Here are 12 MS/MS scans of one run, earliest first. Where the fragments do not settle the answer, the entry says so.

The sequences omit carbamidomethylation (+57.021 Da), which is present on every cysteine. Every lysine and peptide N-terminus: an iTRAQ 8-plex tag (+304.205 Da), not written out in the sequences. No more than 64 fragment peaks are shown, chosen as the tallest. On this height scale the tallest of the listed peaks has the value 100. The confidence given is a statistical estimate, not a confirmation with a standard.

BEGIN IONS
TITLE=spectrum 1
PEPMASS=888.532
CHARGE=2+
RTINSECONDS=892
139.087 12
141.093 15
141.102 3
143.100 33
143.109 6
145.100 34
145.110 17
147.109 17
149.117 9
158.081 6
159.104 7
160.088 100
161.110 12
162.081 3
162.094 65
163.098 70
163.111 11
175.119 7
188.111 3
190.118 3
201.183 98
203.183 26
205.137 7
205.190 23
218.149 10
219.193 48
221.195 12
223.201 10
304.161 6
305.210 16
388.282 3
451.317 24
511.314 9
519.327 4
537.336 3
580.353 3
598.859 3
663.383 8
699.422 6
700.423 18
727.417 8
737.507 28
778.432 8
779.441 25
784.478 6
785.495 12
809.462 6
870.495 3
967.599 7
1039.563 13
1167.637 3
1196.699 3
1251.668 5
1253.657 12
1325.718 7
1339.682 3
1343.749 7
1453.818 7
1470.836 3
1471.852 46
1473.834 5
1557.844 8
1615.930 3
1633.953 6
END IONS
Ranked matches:
1) KTETQEK (80%)
Fragment annotation: whole tag (305.210); y1 (451.317); y2 (580.353); b5²⁺ (598.859); b6²⁺ (663.383); b1 (737.507); y4 (809.462); b3 (967.599); y6 (1039.563); b5 (1196.699)

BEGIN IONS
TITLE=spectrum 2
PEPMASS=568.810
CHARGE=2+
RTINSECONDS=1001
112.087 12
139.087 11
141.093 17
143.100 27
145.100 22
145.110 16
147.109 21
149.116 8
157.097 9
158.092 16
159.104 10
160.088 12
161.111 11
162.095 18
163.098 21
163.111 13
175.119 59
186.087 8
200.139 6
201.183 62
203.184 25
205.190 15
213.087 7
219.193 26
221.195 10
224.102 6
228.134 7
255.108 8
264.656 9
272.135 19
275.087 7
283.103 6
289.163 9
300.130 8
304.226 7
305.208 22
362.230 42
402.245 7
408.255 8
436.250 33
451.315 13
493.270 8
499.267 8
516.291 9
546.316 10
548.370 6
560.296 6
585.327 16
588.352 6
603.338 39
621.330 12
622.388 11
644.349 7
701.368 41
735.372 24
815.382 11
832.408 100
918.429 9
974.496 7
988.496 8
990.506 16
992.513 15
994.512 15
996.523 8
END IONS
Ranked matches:
1) MGQNLNR (99%)
Fragment annotation: immonium R-NH3 (112.087); y1-NH3 (158.092); y1 (175.119); y2-NH3 (272.135); y2 (289.163); internal GQN (300.130); y3 (402.245); a1 (408.255); b1 (436.250); b2 (493.270); y4-NH3 (499.267); y4 (516.291); parent-NH3²⁺ (560.296); b3 (621.330); y5 (644.349); y6 (701.368); b4 (735.372)

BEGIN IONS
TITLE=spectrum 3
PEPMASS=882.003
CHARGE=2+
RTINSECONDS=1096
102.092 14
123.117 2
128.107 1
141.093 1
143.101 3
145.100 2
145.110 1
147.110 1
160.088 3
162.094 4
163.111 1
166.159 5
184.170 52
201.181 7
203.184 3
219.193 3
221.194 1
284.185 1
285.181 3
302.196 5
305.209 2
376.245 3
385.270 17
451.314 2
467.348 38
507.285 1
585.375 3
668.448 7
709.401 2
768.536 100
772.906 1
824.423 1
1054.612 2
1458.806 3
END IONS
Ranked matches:
1) AMKDEEK (90%)
Fragment annotation: whole tag (305.209); b1 (376.245); y1 (451.314); b2 (507.285); y3 (709.401); y4 (824.423); b4 (1054.612)

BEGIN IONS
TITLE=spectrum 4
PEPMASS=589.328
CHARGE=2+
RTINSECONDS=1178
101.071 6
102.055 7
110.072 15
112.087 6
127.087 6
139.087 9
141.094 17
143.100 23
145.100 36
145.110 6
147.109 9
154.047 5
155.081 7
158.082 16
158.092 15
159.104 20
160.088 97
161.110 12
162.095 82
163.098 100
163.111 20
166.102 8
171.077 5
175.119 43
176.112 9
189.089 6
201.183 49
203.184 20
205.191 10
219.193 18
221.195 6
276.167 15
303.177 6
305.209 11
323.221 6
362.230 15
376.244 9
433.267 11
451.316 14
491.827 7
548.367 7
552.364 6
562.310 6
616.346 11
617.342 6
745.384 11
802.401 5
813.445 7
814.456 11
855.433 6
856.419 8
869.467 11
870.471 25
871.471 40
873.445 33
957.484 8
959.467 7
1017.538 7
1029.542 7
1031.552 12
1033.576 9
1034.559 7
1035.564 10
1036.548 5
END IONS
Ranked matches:
1) QEAEQLR (75%)
2) AGEAGAIER (10%)
Fragment annotation (first sequence): immonium Q (101.071); immonium E (102.055); immonium R-NH3 (112.087); y1-NH3 (158.092); y1 (175.119); b1 (433.267); b2 (562.310); y5 (616.346); y6 (745.384)

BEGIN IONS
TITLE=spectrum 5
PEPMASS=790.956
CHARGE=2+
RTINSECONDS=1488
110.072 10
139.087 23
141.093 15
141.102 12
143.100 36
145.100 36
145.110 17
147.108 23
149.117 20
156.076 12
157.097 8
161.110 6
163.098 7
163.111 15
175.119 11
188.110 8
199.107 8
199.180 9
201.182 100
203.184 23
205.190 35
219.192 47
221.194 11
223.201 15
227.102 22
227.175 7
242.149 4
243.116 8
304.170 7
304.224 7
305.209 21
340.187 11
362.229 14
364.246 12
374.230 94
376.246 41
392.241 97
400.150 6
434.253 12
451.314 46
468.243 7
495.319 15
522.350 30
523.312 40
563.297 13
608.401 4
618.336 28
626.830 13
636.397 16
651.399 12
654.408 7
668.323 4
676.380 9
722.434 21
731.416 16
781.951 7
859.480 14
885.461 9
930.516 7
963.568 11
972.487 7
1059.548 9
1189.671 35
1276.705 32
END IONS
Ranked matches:
1) SPELQAEAK (99%)
Fragment annotation: whole tag (305.209); internal PEL (340.187); a1 (364.246); b1 (392.241); y1 (451.314); internal PELQ (468.243); y2 (522.350); b3 (618.336); y3 (651.399); internal PELQAE (668.323); y4 (722.434); b4 (731.416); parent-H2O²⁺ (781.951); b5 (859.480); b6 (930.516); y6 (963.568); b7 (1059.548); y8 (1189.671)

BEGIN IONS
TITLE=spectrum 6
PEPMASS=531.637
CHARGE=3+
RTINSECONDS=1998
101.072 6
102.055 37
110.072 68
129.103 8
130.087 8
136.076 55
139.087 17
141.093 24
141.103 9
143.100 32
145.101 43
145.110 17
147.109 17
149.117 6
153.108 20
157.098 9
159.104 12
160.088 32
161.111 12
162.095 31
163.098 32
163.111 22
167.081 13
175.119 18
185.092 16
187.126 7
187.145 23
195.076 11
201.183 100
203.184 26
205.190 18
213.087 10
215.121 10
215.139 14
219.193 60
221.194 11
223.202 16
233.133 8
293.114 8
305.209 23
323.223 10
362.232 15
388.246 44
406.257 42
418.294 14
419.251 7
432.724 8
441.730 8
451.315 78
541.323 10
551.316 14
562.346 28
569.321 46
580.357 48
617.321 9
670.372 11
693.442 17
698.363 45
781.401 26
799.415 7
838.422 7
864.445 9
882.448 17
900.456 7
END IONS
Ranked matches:
1) TYETTLEK (99%)
Fragment annotation: immonium E (102.055); immonium Y (136.076); whole tag (305.209); b1 (406.257); y1 (451.315); a2 (541.323); y2-H2O (562.346); b2 (569.321); y2 (580.357); a3 (670.372); y3 (693.442); b3 (698.363); b4-H2O (781.401); b4 (799.415); b5-H2O (882.448); b5 (900.456)

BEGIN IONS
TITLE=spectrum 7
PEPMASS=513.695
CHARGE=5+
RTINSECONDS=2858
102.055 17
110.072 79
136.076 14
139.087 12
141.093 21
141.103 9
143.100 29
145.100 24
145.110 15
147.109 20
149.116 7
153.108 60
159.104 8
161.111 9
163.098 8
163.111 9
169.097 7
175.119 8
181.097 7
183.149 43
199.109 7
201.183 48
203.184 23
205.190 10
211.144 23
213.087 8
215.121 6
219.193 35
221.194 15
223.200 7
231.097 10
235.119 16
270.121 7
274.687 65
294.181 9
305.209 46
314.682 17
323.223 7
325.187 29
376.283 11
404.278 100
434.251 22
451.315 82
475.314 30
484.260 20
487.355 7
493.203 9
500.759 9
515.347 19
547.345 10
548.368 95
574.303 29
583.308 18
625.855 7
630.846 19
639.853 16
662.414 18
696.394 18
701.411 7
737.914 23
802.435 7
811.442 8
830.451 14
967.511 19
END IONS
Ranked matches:
1) VAPEEHPTLLTEAPLNPK (99%)
Fragment annotation: immonium E (102.055); immonium H (110.072); internal AP-CO (141.103); internal AP (169.097); internal PT-H2O (181.097); internal PL-CO (183.149); internal PT (199.109); internal PL (211.144); internal TE-H2O (213.087); internal TE (231.097); internal HP (235.119); y2²⁺ (274.687); whole tag (305.209); internal PLN (325.187); a1 (376.283); b1 (404.278); y1 (451.315); b2 (475.314); b6²⁺ (484.260); internal PEEH (493.203); y2 (548.368); b8-H2O²⁺ (574.303); b8²⁺ (583.308); b9-H2O²⁺ (630.846); b9²⁺ (639.853); y3 (662.414); b10²⁺ (696.394); b4 (701.411); b11-H2O²⁺ (737.914); b12-H2O²⁺ (802.435); b12²⁺ (811.442); b5 (830.451); b6 (967.511)

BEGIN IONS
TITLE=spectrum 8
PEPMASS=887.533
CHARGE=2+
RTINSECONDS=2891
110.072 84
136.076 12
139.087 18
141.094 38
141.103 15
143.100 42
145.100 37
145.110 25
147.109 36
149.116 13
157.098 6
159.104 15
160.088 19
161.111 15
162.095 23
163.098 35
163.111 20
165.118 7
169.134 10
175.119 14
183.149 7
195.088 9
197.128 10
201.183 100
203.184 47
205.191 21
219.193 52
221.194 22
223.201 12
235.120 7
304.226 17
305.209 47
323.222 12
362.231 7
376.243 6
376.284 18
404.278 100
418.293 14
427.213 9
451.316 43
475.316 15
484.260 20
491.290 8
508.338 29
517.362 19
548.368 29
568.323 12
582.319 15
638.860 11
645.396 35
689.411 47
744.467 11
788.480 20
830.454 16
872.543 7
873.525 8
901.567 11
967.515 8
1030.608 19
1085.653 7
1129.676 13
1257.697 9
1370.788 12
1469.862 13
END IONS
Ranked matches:
1) VLGDVIEVHGK (99%)
Fragment annotation: immonium H (110.072); a1 (376.284); b1 (404.278); y1 (451.316); y2 (508.338); b2 (517.362); y3 (645.396); b4 (689.411); y4 (744.467); b5 (788.480); b6 (901.567); b7 (1030.608); y7 (1085.653); b8 (1129.676); y9 (1257.697); y10 (1370.788)

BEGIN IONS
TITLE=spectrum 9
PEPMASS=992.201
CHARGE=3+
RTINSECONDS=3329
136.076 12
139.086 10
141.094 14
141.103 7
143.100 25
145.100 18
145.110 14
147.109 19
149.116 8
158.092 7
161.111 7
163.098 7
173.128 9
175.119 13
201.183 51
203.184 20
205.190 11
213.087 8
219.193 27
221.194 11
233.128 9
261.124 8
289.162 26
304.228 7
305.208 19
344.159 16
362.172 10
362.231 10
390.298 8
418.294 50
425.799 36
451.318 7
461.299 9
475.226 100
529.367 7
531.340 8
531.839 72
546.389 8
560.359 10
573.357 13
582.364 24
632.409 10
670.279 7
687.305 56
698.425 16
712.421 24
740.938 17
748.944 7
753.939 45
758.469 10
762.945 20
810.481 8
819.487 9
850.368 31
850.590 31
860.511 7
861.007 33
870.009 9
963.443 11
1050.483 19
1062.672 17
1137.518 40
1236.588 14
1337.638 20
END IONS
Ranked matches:
1) LKPDTPYTITVSSLYPDGEGGR (99%)
Fragment annotation: immonium Y (136.076); y1-NH3 (158.092); y1 (175.119); internal PD (213.087); internal PY-CO (233.128); internal PY (261.124); y3 (289.162); y7²⁺ (344.159); internal TPY (362.172); a1 (390.298); b1 (418.294); b2²⁺ (425.799); y5 (475.226); b4²⁺ (531.839); b5-H2O²⁺ (573.357); b5²⁺ (582.364); y7-NH3 (670.279); y7 (687.305); b7²⁺ (712.421); b8-H2O²⁺ (753.939); b8²⁺ (762.945); b9-H2O²⁺ (810.481); b9²⁺ (819.487); y8 (850.368); b2 (850.590); b10-H2O²⁺ (861.007); b10²⁺ (870.009); y9 (963.443); y10 (1050.483); b4 (1062.672); y11 (1137.518); y12 (1236.588); y13 (1337.638)

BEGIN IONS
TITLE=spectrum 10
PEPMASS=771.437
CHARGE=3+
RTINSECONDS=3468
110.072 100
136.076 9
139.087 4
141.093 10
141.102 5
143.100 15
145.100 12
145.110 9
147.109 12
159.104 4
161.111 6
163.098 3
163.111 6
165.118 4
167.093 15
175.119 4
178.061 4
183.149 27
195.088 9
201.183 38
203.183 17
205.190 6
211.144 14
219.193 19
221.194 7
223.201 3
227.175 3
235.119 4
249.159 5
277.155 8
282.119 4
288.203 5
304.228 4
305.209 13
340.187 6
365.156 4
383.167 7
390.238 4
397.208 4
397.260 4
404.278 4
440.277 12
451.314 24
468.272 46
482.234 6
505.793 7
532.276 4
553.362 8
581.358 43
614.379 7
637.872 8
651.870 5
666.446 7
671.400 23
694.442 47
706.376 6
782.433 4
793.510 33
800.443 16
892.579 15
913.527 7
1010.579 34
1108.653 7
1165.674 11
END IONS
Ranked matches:
1) YLIVVTDGHPLEGYK (99%)
Fragment annotation: immonium H (110.072); immonium Y (136.076); internal GH-CO (167.093); internal PL-CO (183.149); internal GH (195.088); internal PL (211.144); internal LI (227.175); internal HP (235.119); internal PLE (340.187); internal PLEG (397.208); a1 (440.277); y1 (451.314); b1 (468.272); y6²⁺ (505.793); a2 (553.362); b2 (581.358); y2 (614.379); b9²⁺ (651.870); a3 (666.446); y3 (671.400); b3 (694.442); y4-H2O (782.433); b4 (793.510); y4 (800.443); b5 (892.579); y5 (913.527); y6 (1010.579); b7 (1108.653); b8 (1165.674)

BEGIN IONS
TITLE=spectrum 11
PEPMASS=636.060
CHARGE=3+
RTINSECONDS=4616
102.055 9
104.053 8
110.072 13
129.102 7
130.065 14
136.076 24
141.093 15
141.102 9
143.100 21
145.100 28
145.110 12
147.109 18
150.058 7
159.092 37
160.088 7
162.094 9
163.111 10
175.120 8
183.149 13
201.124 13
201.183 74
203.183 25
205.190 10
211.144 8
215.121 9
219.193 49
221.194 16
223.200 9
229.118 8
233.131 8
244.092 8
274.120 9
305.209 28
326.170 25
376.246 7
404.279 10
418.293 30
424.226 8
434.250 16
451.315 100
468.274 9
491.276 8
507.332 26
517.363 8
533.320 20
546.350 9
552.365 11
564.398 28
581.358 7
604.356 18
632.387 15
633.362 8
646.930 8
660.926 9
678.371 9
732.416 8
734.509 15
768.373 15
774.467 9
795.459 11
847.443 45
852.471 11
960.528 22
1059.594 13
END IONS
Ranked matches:
1) EGLQDIVIGIIK (99%)
Fragment annotation: immonium E (102.055); whole tag (305.209); b1 (434.250); y1 (451.315); b2 (491.276); y2 (564.398); b3 (604.356); b4 (732.416); y4 (734.509); b5 (847.443); b6 (960.528); b7 (1059.594)

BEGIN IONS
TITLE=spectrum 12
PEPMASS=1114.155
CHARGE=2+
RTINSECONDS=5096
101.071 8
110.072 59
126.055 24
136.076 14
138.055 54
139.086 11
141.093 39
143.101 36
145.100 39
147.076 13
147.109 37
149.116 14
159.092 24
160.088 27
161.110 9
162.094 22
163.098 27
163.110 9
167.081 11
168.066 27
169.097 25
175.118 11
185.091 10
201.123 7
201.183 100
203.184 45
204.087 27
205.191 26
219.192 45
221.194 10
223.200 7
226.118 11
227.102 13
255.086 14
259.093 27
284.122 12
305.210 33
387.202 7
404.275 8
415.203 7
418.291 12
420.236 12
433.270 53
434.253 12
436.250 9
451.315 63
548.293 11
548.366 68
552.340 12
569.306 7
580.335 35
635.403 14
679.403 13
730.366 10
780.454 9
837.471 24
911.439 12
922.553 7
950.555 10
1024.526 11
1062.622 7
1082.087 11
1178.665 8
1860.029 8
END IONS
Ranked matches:
1) QFVTGIIDSLTISPK (99%)
Fragment annotation: immonium Q (101.071); whole tag (305.210); b1 (433.270); y1 (451.315); y2 (548.366); a2 (552.340); b2 (580.335); y3 (635.403); b3 (679.403); b4 (780.454); b5 (837.471); b6 (950.555); b8 (1178.665)

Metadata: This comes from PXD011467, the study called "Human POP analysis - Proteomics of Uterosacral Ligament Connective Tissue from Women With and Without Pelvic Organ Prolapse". Derived from Homo sapiens. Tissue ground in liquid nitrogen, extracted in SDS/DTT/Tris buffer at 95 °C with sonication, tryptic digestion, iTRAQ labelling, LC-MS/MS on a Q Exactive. Experimental condition: material: uterosacral ligament connective tissue. Proteins were proteolysed with trypsin. MS instrument: Q Exactive.